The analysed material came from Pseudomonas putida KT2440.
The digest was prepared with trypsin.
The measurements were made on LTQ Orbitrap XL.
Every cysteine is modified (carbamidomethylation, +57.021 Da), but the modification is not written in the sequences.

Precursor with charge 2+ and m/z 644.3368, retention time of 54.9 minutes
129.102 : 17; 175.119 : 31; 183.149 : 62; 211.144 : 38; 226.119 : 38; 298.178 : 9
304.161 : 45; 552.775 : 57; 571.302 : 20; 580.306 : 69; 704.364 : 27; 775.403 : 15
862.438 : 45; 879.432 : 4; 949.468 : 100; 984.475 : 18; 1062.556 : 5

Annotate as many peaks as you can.
175.119	y1
704.364	y6
775.403	y7
862.438	y8
949.468	y9
1062.556	y10
580.306	y11(2+)
226.119	b3
571.302	y11-H2O(2+)
183.149	internal PL-CO
211.144	internal PL
298.178	internal PLS

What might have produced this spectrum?
GAPLSSATQATQR (high, 99%)

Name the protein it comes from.
Cytochrome c-type biogenesis protein (cycH, A0A140FWM3), residues 378 to 390.

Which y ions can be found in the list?
y1, y6, y7, y8, y9, y10 and y11.